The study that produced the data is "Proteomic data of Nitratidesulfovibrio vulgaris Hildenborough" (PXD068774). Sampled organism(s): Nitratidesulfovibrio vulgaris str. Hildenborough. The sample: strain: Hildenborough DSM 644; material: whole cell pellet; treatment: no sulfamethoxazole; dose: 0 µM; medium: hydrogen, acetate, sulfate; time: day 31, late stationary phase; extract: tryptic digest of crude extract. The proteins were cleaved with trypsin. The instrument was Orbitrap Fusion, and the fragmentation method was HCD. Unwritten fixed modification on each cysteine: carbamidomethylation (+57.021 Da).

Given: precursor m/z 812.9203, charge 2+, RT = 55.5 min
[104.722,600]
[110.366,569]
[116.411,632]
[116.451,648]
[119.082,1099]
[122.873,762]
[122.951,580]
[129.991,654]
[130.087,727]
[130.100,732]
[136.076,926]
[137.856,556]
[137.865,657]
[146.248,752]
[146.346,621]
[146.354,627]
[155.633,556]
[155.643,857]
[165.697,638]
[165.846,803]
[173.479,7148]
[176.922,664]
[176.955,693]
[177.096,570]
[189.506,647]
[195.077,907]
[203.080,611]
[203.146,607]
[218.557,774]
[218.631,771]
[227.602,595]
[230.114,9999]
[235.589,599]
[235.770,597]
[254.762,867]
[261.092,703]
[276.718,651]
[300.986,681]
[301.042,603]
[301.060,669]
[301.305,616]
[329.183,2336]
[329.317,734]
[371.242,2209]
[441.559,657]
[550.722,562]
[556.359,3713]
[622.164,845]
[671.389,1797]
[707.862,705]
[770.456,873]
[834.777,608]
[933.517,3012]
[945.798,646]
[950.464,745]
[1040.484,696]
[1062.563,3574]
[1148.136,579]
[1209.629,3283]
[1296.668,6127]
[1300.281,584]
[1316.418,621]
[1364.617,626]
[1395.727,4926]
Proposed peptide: TQVSFEYVDGKPVR - 0.99
PTMs: none
Calculated monoisotopic mass: 1623.8257 Da
Explained intensity: 51%
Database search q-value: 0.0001
Source protein: S-adenosylmethionine synthase (metK, Q729A3)
Protein positions: 171-184
Stretches of unproven order: T1-Q2, G10-K11, P12-R14
Peak identities: immonium Y at 136.076; b2 at 230.114; b3 at 329.183; y3 at 371.242; y5 at 556.359; y6 at 671.389; y7 at 770.456; y8 at 933.517; y9 at 1062.563; y10 at 1209.629; y11 at 1296.668; y12 at 1395.727